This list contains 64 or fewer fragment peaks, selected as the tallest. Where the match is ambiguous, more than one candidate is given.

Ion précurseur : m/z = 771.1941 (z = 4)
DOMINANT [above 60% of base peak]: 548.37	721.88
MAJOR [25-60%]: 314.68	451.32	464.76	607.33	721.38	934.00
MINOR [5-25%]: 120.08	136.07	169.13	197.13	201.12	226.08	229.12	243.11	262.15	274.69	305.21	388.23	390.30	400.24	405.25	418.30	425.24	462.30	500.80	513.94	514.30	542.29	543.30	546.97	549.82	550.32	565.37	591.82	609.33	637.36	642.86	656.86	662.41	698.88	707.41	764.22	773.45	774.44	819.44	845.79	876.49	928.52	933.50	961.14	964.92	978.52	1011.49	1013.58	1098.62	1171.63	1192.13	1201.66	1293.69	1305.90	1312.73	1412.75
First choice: [+304.2071]-LFPHEVADVEPVLDLVTIQNPK[+304.2071]
Reliability: 99%
Also possible: none close
Modified residues: a TMTpro tag on the N-terminus and a TMTpro tag on K22
Calculated mass: 3080.7407 Da
Mass error: +2.1 ppm
Backbone bonds with an ion: 14 of 21
Taxon: Homo sapiens
Neutral mass: 3080.747 Da
Order not fixed by the main ion series: P11-V12, L13-D14, L15-N20
Peak annotations: imm F (120.08) | internal PV-CO (169.13) | internal PV (197.13) | internal VT (201.12) | internal EV (229.12) | internal QN (243.11) | y2 2+ (274.69) | cleaved tag (305.21) | a1 (390.30) | b4 2+ (400.24) | b1 (418.30) | internal VEPV (425.24) | y1 (451.32) | b5 2+ (464.76) | b6 2+ (514.30) | y2 (548.37) | b7 2+ (549.82) | b7 2+ isotope (550.32) | b2 (565.37) | b8 2+ (607.33) | b9 2+ (656.86) | b3 (662.41) | b10 2+ (721.38) | y4-NH3 (773.45) | b12 2+ (819.44) | b5 (928.52) | b14 2+ (933.50) | b14 2+ isotope (934.00) | b7 (1098.62) | b19-H2O 2+ (1201.66) | b9 (1312.73)

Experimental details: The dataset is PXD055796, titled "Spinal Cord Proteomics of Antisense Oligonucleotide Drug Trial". The sample was sourced from Homo sapiens. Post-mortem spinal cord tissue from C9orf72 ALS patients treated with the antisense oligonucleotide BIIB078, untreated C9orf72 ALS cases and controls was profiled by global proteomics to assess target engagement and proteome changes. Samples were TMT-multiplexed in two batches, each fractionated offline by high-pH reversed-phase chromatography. Conditions of this sample: run type: fraction series; material: spinal cord tissue; extract: high-pH reversed-phase peptide fraction; fraction: 05. Digestion of the proteins employed trypsin. Recorded with HCD fragmentation (instrument: Orbitrap Astral).